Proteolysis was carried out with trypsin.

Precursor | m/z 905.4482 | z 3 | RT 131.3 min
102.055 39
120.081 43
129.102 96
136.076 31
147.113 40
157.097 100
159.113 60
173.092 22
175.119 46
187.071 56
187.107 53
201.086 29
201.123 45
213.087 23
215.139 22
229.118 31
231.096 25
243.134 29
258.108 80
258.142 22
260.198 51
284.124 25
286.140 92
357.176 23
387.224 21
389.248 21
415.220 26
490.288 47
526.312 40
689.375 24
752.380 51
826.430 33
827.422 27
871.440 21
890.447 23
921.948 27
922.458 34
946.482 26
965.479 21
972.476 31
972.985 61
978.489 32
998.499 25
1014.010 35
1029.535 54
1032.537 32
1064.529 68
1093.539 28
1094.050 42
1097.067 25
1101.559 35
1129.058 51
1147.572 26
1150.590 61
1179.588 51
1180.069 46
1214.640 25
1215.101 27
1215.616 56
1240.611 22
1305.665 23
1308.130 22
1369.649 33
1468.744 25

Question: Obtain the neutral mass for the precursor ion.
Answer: The value is 2713.323 Da, the product of (m/z − 1.00728) and 3.

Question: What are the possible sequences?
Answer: VGEATETALTC(+57.02)LVEKM(+15.99)NVFDTELK
How sure: very strong

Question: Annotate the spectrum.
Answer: y1 (147.113), y2 (260.198), y4 (490.288), y6 (752.380), y8 (965.479), y10 (1240.611), y11 (1369.649), y12 (1468.744), y14²⁺ (871.440), y15²⁺ (921.948), y16²⁺ (978.489), y17²⁺ (1014.010), y18²⁺ (1064.529), y19²⁺ (1129.058), y20²⁺ (1179.588), y21²⁺ (1215.101), y23²⁺ (1308.130), b2 (157.097), b3 (286.140), b4 (357.176), y11-CH4SO (1305.665), y18-CH4SO²⁺ (1032.537), b18-H2O²⁺ (972.985), a2 (129.102), a3 (258.142), internal-AT (173.092), internal-GE (187.071), internal-EA (201.086), internal-VE-CO (201.123), internal-TE-H2O (213.087), internal-LT (215.139), internal-VE (229.118), internal-TE (231.096), internal-EL (243.134), internal-GEA (258.108), internal-TALT (387.224), imm E (102.055), imm F (120.081)
Looks chimeric with: SVDILELTEQEELLQFHYHTLR, 3+, precursor 905.13. Ions: y1 (175.119), b2 (187.107), y3 (389.248), b4 (415.220), y4 (526.312), y5 (689.375), y6 (826.430), y8 (1101.559), y9 (1214.640)